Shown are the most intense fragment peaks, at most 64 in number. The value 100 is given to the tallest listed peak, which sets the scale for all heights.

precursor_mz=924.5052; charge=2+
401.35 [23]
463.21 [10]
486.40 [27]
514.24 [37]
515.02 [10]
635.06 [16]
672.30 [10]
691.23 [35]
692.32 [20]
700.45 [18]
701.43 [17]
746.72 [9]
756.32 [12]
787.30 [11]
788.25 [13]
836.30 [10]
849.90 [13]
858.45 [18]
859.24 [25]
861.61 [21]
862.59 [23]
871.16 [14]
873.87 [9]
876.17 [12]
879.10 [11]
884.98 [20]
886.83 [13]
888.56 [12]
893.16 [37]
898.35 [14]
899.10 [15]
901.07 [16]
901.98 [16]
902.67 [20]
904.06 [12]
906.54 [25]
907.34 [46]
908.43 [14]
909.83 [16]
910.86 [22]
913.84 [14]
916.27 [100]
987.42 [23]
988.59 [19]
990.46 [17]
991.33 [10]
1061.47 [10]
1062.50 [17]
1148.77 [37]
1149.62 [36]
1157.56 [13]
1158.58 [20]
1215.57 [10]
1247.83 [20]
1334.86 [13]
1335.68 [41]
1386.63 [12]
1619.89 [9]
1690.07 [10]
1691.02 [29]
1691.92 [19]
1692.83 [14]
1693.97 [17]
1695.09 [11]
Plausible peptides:
* (tmt)-GNIWSAEK(ac)GGNSK(tmt) (confidence 99%)
Intensity explained: 28%; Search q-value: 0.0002; Protein's organism: Homo sapiens; Measured neutral mass: 1846.996 Da; Stretches of unproven order: G1-N2, G9-N11, S12-K13
Annotation:
401.35 [23] "b2"
463.21 [10] "y2"
486.40 [27] "a3"
514.24 [37] "b3"
515.02 [10] "unknown"
635.06 [16] "unknown"
672.30 [10] "a4"
691.23 [35] "y5"
692.32 [20] "y5 M+1"
700.45 [18] "b4"
701.43 [17] "unknown"
746.72 [9] "unknown"
756.32 [12] "unknown"
787.30 [11] "b5"
788.25 [13] "unknown"
836.30 [10] "unknown"
849.90 [13] "unknown"
858.45 [18] "b6"
859.24 [25] "unknown"
861.61 [21] "y6"
862.59 [23] "unknown"
871.16 [14] "unknown"
873.87 [9] "unknown"
876.17 [12] "unknown"
879.10 [11] "unknown"
884.98 [20] "unknown"
886.83 [13] "unknown"
888.56 [12] "unknown"
893.16 [37] "unknown"
898.35 [14] "unknown"
899.10 [15] "unknown"
901.07 [16] "unknown"
901.98 [16] "unknown"
902.67 [20] "unknown"
904.06 [12] "unknown"
906.54 [25] "unknown"
907.34 [46] "unknown"
908.43 [14] "unknown"
909.83 [16] "unknown"
910.86 [22] "unknown"
913.84 [14] "unknown"
916.27 [100] "unknown"
987.42 [23] "b7"
988.59 [19] "unknown"
990.46 [17] "y7"
991.33 [10] "y7 M+1"
1061.47 [10] "y8"
1062.50 [17] "unknown"
1148.77 [37] "y9"
1149.62 [36] "unknown"
1157.56 [13] "b8"
1158.58 [20] "unknown"
1215.57 [10] "unknown"
1247.83 [20] "unknown"
1334.86 [13] "y10"
1335.68 [41] "unknown"
1386.63 [12] "unknown"
1619.89 [9] "unknown"
1690.07 [10] "unknown"
1691.02 [29] "unknown"
1691.92 [19] "unknown"
1692.83 [14] "unknown"
1693.97 [17] "unknown"
1695.09 [11] "unknown"

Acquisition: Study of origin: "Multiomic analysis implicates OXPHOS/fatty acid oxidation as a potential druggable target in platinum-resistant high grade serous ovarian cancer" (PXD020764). The sample is from Homo sapiens. The sample: material: cells; health: high grade serous ovarian cancer; extract: acetyl-lysine peptide enrichment (acetylome); multiplexed conditions: cell line pairs (platinum-sensitive and resistant), carboplatin 8 h, 24 h or vehicle, plus bridge channel. Protease used: trypsin. MS/MS on Orbitrap Fusion, fragmentation by CID. Fragment masses are of low resolution, good to about 0.5 m/z.